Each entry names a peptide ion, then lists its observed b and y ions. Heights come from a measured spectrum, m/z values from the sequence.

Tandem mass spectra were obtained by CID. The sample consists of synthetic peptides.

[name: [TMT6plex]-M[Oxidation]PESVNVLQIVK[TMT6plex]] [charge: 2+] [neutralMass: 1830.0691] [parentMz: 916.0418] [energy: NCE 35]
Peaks
<p m="376.276" h="56"/> "y1",
<p m="377.206" h="44"/> "b1",
<p m="475.344" h="44"/> "y2",
<p m="588.428" h="33"/> "y3",
<p m="603.301" h="11"/> "b3",
<p m="716.487" h="28"/> "y4",
<p m="727.943" h="11"/> "y11^2",
<p m="789.401" h="11"/> "b5",
<p m="829.571" h="28"/> "y5",
<p m="928.639" h="11"/> "y6",
<p m="1002.513" h="17"/> "b7",
<p m="1042.682" h="28"/> "y7",
<p m="1115.597" h="11"/> "b8",
<p m="1141.751" h="11"/> "y8",
<p m="1228.783" h="28"/> "y9",
<p m="1243.655" h="11"/> "b9",
<p m="1356.740" h="11"/> "b10",
<p m="1357.825" h="17"/> "y10",
<p m="1454.878" h="83"/> "y11",
<p m="1455.808" h="100"/> "b11"
END

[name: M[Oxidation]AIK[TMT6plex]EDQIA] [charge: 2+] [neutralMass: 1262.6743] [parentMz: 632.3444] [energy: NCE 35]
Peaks
<p m="219.080" h="1"/> "b2",
<p m="331.198" h="1"/> "y3",
<p m="332.164" h="5"/> "b3",
<p m="446.225" h="2"/> "y4",
<p m="466.766" h="2"/> "y6^2",
<p m="467.249" h="3"/> "b6^2",
<p m="523.308" h="5"/> "y7^2",
<p m="531.279" h="44"/> "b7^2",
<p m="558.827" h="1"/> "y8^2",
<p m="575.267" h="3"/> "y5",
<p m="587.821" h="100"/> "b8^2",
<p m="689.422" h="5"/> "b4",
<p m="818.464" h="4"/> "b5",
<p m="932.525" h="9"/> "y6",
<p m="933.491" h="9"/> "b6",
<p m="1045.609" h="2"/> "y7",
<p m="1061.550" h="3"/> "b7"
END

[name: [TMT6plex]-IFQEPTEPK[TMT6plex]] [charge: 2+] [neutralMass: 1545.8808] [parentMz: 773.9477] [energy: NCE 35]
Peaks
<p m="343.254" h="21"/> "b1",
<p m="376.276" h="8"/> "y1",
<p m="473.328" h="100"/> "y2",
<p m="490.323" h="16"/> "b2",
<p m="602.371" h="5"/> "y3",
<p m="618.381" h="26"/> "b3",
<p m="703.419" h="5"/> "y4",
<p m="747.424" h="83"/> "b4",
<p m="800.472" h="79"/> "y5",
<p m="844.477" h="3"/> "b5",
<p m="929.514" h="13"/> "y6",
<p m="945.524" h="6"/> "b6",
<p m="1057.573" h="11"/> "y7",
<p m="1074.567" h="56"/> "b7",
<p m="1171.620" h="1"/> "b8",
<p m="1204.641" h="27"/> "y8"
END

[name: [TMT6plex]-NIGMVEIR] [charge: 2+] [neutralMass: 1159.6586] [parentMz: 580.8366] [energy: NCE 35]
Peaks
<p m="175.119" h="7"/> "y1",
<p m="288.203" h="68"/> "y2",
<p m="344.213" h="11"/> "b1",
<p m="457.297" h="8"/> "b2",
<p m="514.319" h="5"/> "b3",
<p m="516.314" h="1"/> "y4",
<p m="645.359" h="13"/> "b4",
<p m="647.354" h="1"/> "y5",
<p m="704.376" h="13"/> "y6",
<p m="744.428" h="18"/> "b5",
<p m="817.460" h="8"/> "y7",
<p m="873.470" h="100"/> "b6",
<p m="986.554" h="11"/> "b7"
END

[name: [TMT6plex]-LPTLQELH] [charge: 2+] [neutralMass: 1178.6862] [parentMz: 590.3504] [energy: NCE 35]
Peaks
<p m="269.161" h="14"/> "y2",
<p m="343.254" h="19"/> "b1",
<p m="370.701" h="2"/> "y6^2",
<p m="398.203" h="4"/> "y3",
<p m="440.307" h="1"/> "b2",
<p m="526.262" h="2"/> "y4",
<p m="541.355" h="10"/> "b3",
<p m="639.346" h="1"/> "y5",
<p m="654.439" h="18"/> "b4",
<p m="782.497" h="16"/> "b5",
<p m="837.446" h="23"/> "y7",
<p m="911.540" h="58"/> "b6",
<p m="1024.624" h="100"/> "b7"
END

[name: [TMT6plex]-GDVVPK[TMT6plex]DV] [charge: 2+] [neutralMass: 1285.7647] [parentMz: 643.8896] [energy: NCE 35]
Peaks
<p m="287.192" h="2"/> "b1",
<p m="402.219" h="33"/> "b2",
<p m="500.797" h="2"/> "y7^2",
<p m="501.287" h="21"/> "b3",
<p m="527.837" h="11"/> "b6^2",
<p m="585.350" h="100"/> "b7^2",
<p m="590.371" h="2"/> "y3",
<p m="600.355" h="37"/> "b4",
<p m="687.424" h="55"/> "y4",
<p m="786.492" h="12"/> "y5",
<p m="885.561" h="23"/> "y6",
<p m="1000.588" h="2"/> "y7"
END

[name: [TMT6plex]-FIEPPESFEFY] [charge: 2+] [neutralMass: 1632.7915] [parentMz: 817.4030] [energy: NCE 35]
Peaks
<p m="329.150" h="19"/> "y2",
<p m="377.239" h="2"/> "b1",
<p m="458.192" h="7"/> "y3",
<p m="490.323" h="14"/> "b2",
<p m="605.261" h="5"/> "y4",
<p m="619.365" h="100"/> "b3",
<p m="692.293" h="11"/> "y5",
<p m="716.418" h="2"/> "b4",
<p m="918.388" h="4"/> "y7",
<p m="942.513" h="28"/> "b6",
<p m="1015.441" h="63"/> "y8",
<p m="1029.545" h="18"/> "b7",
<p m="1144.483" h="9"/> "y9",
<p m="1176.614" h="23"/> "b8",
<p m="1305.656" h="47"/> "b9"
END

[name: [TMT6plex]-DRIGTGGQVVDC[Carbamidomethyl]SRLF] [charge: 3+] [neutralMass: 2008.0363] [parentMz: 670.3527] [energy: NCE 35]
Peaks
<p m="251.153" h="4"/> "b2^2",
<p m="279.170" h="2"/> "y2",
<p m="336.206" h="1"/> "b4^2",
<p m="345.197" h="20"/> "b1",
<p m="386.729" h="6"/> "b5^2",
<p m="415.240" h="5"/> "b6^2",
<p m="435.271" h="9"/> "y3",
<p m="443.751" h="7"/> "b7^2",
<p m="498.253" h="2"/> "y8^2",
<p m="501.298" h="4"/> "b2",
<p m="507.780" h="54"/> "b8^2",
<p m="522.303" h="9"/> "y4",
<p m="557.314" h="83"/> "b9^2",
<p m="590.793" h="4"/> "y10^2",
<p m="606.849" h="68"/> "b10^2",
<p m="614.382" h="6"/> "b3",
<p m="619.303" h="2"/> "y11^2",
<p m="682.334" h="100"/> "y5",
<p m="698.338" h="4"/> "y13^2",
<p m="744.377" h="14"/> "b12^2",
<p m="754.880" h="2"/> "y14^2",
<p m="772.451" h="3"/> "b5",
<p m="787.893" h="9"/> "b13^2",
<p m="797.361" h="65"/> "y6",
<p m="829.473" h="4"/> "b6",
<p m="832.930" h="29"/> "y15^2",
<p m="865.944" h="3"/> "b14^2",
<p m="886.494" h="5"/> "b7",
<p m="896.429" h="54"/> "y7",
<p m="922.486" h="2"/> "b15^2",
<p m="995.498" h="18"/> "y8",
<p m="1014.553" h="12"/> "b8",
<p m="1113.621" h="6"/> "b9",
<p m="1123.556" h="1"/> "y9",
<p m="1180.578" h="3"/> "y10",
<p m="1212.690" h="1"/> "b10",
<p m="1237.599" h="2"/> "y11"
END

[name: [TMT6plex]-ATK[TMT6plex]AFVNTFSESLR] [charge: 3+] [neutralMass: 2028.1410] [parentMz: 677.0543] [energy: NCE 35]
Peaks
<p m="288.203" h="3"/> "y2",
<p m="301.207" h="11"/> "b1",
<p m="375.235" h="34"/> "y3",
<p m="380.260" h="16"/> "b3^2",
<p m="402.255" h="21"/> "b2",
<p m="415.779" h="32"/> "b4^2",
<p m="489.313" h="100"/> "b5^2",
<p m="504.278" h="5"/> "y4",
<p m="538.847" h="42"/> "b6^2",
<p m="591.310" h="18"/> "y5",
<p m="595.869" h="71"/> "b7^2",
<p m="600.306" h="3"/> "y10^2",
<p m="646.392" h="61"/> "b8^2",
<p m="719.927" h="42"/> "b9^2",
<p m="738.378" h="21"/> "y6",
<p m="759.513" h="5"/> "b3",
<p m="763.443" h="42"/> "b10^2",
<p m="814.454" h="21"/> "y12^2",
<p m="827.964" h="74"/> "b11^2",
<p m="830.550" h="5"/> "b4",
<p m="839.426" h="21"/> "y7",
<p m="864.978" h="47"/> "y13^2",
<p m="871.480" h="50"/> "b12^2",
<p m="928.022" h="42"/> "b13^2",
<p m="953.469" h="45"/> "y8",
<p m="977.618" h="8"/> "b5",
<p m="1052.537" h="24"/> "y9",
<p m="1076.687" h="5"/> "b6",
<p m="1199.605" h="13"/> "y10",
<p m="1270.643" h="11"/> "y11"
END